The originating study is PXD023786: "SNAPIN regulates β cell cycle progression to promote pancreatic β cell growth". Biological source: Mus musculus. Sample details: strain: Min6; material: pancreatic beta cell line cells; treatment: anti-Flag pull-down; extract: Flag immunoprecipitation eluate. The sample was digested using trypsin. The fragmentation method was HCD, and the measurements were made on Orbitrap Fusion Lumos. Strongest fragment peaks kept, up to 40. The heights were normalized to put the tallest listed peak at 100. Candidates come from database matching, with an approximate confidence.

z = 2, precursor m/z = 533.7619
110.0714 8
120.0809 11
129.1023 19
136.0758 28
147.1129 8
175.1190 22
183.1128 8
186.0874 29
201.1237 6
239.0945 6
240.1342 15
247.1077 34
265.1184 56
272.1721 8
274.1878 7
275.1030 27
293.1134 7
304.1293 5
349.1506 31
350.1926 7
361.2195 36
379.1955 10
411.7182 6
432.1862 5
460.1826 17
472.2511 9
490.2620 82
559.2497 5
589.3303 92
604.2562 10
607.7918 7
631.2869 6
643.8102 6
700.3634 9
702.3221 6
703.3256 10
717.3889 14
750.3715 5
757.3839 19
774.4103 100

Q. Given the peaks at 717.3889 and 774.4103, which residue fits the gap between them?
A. A gap of 57.0214 fits glycine (G), residue mass 57.0215.

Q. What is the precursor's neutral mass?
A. 1065.509 Da, obtained as 2 × (m/z − 1.00728).

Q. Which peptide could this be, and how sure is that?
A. EYGQVESVR
Certainty: almost certain
Next best: -

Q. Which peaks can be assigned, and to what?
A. y1 at 175.1190; y2 at 274.1878; y3 at 361.2195; y4 at 490.2620; y5 at 589.3303; y6 at 717.3889; y7 at 774.4103; b2 at 293.1134; y4-H2O at 472.2511; y6-NH3 at 700.3634; y6-H2O++ at 350.1926; y7-NH3 at 757.3839; y7-NH3++ at 379.1955; b2-H2O at 275.1030; b4-H2O at 460.1826; b5-H2O at 559.2497; a2 at 265.1184; internal-GQ at 186.0874; internal-YGQ at 349.1506; imm. Y at 136.0758

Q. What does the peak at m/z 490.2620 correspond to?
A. It is y4 at m/z 490.2620: the last 4 residues (ESVR), charge 1+.

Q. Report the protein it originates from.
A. RNA-binding protein 34 (Rbm34, Q8C5L7), residues 211 to 219.

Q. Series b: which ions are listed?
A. b2.